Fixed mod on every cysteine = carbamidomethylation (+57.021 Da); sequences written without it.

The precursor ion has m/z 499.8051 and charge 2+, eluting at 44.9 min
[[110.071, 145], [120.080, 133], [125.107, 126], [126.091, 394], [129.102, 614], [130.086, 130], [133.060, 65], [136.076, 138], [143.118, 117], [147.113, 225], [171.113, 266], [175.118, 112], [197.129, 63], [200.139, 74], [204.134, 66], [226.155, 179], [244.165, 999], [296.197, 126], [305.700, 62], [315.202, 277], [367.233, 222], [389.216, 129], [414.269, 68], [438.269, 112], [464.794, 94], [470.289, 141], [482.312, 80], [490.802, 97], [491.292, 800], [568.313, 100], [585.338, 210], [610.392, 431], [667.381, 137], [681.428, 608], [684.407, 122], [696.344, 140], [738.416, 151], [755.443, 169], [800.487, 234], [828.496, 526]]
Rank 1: (+42.01)-KFAPVVAPK, probability 0.99
Modifications: acetylation on the N-terminus
Formula: C49H79N11O11
Precursor mass error: -0.4 ppm
Share of listed intensity explained: 78%
Protein: Lipoma-preferred partner (LPP, Q93052)
Protein's organism: Homo sapiens
Measured neutral mass: 997.596 Da
Peak annotations:
[[110.071, 145] [unknown], [120.080, 133] [immonium F], [125.107, 126] [unknown], [126.091, 394] [unknown], [129.102, 614] [y1-H2O], [130.086, 130] [y1-NH3], [133.060, 65] [unknown], [136.076, 138] [unknown], [143.118, 117] [a1], [147.113, 225] [y1], [171.113, 266] [b1], [175.118, 112] [unknown], [197.129, 63] [int PV], [200.139, 74] [unknown], [204.134, 66] [unknown], [226.155, 179] [y2-H2O], [244.165, 999] [y2], [296.197, 126] [int PVV], [305.700, 62] [y6^2], [315.202, 277] [y3], [367.233, 222] [int APVV], [389.216, 129] [b3], [414.269, 68] [y4], [438.269, 112] [unknown], [464.794, 94] [unknown], [470.289, 141] [unknown], [482.312, 80] [unknown], [490.802, 97] [prec-H2O^2], [491.292, 800] [prec-NH3^2], [568.313, 100] [b5-NH3], [585.338, 210] [b5], [610.392, 431] [y6], [667.381, 137] [b6-NH3], [681.428, 608] [y7], [684.407, 122] [b6], [696.344, 140] [unknown], [738.416, 151] [b7-NH3], [755.443, 169] [b7], [800.487, 234] [unknown], [828.496, 526] [y8]]

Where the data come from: Sample organism: Homo sapiens. Digestion was done with trypsin. Fragmentation = HCD.